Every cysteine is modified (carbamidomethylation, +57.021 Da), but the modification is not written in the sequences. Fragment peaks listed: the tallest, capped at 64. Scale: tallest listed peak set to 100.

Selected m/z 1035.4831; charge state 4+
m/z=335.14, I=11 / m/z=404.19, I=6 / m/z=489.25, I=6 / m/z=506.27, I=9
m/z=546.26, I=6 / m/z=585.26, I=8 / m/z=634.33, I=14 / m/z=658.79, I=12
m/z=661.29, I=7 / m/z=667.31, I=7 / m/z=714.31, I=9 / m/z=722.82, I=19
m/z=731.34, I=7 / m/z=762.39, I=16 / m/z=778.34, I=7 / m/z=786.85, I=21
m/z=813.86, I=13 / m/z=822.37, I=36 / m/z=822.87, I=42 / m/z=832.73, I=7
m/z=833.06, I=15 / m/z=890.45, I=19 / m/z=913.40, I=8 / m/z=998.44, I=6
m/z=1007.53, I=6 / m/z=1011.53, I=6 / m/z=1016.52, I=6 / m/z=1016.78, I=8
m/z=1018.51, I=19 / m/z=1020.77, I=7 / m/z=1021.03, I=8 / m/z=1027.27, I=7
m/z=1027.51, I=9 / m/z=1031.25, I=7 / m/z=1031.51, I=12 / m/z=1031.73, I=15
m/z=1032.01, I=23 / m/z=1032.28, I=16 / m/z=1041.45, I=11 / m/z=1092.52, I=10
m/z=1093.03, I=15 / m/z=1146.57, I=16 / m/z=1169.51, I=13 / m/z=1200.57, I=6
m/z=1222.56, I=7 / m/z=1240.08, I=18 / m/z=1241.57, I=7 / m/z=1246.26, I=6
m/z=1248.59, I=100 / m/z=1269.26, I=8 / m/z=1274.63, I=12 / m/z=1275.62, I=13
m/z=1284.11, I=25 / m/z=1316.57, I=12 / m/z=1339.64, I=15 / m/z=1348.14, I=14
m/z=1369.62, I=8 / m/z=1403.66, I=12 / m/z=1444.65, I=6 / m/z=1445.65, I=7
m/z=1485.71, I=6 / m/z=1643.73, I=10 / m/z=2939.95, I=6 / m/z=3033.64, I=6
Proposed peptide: GNYAQNHQQQFQQAPSQPHQYQQQQQQQQQW(diox)LR (highly likely)
Chemical formula: C176H256N60O58; Calculated mass: 4137.8927 Da; Share of listed intensity explained: 72%; Bond coverage: 16 of 32; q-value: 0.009; Observed mass: 4137.903 Da; Residues the ladder does not order: G1-Y3, A4-Q8, P15-Q17, P18-Q24, W31-R33
Identified fragments:
m/z=335.14, I=11 = b3 / m/z=404.19, I=6 = internal QQF / m/z=489.25, I=6 = y3-17 / m/z=506.27, I=9 = y3
m/z=546.26, I=6 = unassigned / m/z=585.26, I=8 = b10^2 / m/z=634.33, I=14 = y4 / m/z=658.79, I=12 = b11^2
m/z=661.29, I=7 = unassigned / m/z=667.31, I=7 = unassigned / m/z=714.31, I=9 = b12-17^2 / m/z=722.82, I=19 = b12^2
m/z=731.34, I=7 = unassigned / m/z=762.39, I=16 = y5 / m/z=778.34, I=7 = b13-17^2 / m/z=786.85, I=21 = b13^2
m/z=813.86, I=13 = b14-17^2 / m/z=822.37, I=36 = b14^2 / m/z=822.87, I=42 = b14^2+i / m/z=832.73, I=7 = y19^3
m/z=833.06, I=15 = y19^3+i / m/z=890.45, I=19 = y6 / m/z=913.40, I=8 = b8 / m/z=998.44, I=6 = unassigned
m/z=1007.53, I=6 = unassigned / m/z=1011.53, I=6 = unassigned / m/z=1016.52, I=6 = unassigned / m/z=1016.78, I=8 = unassigned
m/z=1018.51, I=19 = y7 / m/z=1020.77, I=7 = unassigned / m/z=1021.03, I=8 = unassigned / m/z=1027.27, I=7 = unassigned
m/z=1027.51, I=9 = unassigned / m/z=1031.25, I=7 = unassigned / m/z=1031.51, I=12 = unassigned / m/z=1031.73, I=15 = unassigned
m/z=1032.01, I=23 = unassigned / m/z=1032.28, I=16 = unassigned / m/z=1041.45, I=11 = b9 / m/z=1092.52, I=10 = y16^2
m/z=1093.03, I=15 = y16^2+i / m/z=1146.57, I=16 = y8 / m/z=1169.51, I=13 = b10 / m/z=1200.57, I=6 = unassigned
m/z=1222.56, I=7 = unassigned / m/z=1240.08, I=18 = y19-17^2 / m/z=1241.57, I=7 = unassigned / m/z=1246.26, I=6 = unassigned
m/z=1248.59, I=100 = y19^2 / m/z=1269.26, I=8 = unassigned / m/z=1274.63, I=12 = y9 / m/z=1275.62, I=13 = unassigned
m/z=1284.11, I=25 = y20^2 / m/z=1316.57, I=12 = b11 / m/z=1339.64, I=15 = y21-17^2 / m/z=1348.14, I=14 = y21^2
m/z=1369.62, I=8 = unassigned / m/z=1403.66, I=12 = y22-17^2 / m/z=1444.65, I=6 = b12 / m/z=1445.65, I=7 = b12+i
m/z=1485.71, I=6 = y23^2 / m/z=1643.73, I=10 = b14 / m/z=2939.95, I=6 = unassigned / m/z=3033.64, I=6 = unassigned

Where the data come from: The sample material stems from Arabidopsis thaliana. Sample conditions: strain: Col-0; genotype: wild type; material: shoot; treatment: abscisic acid (ABA); dose: 50 µM; time: 90 min; extract: phosphopeptide enrichment (HAMMOC). Digestion: trypsin. The instrument in this experiment was Q Exactive; ions were fragmented by HCD.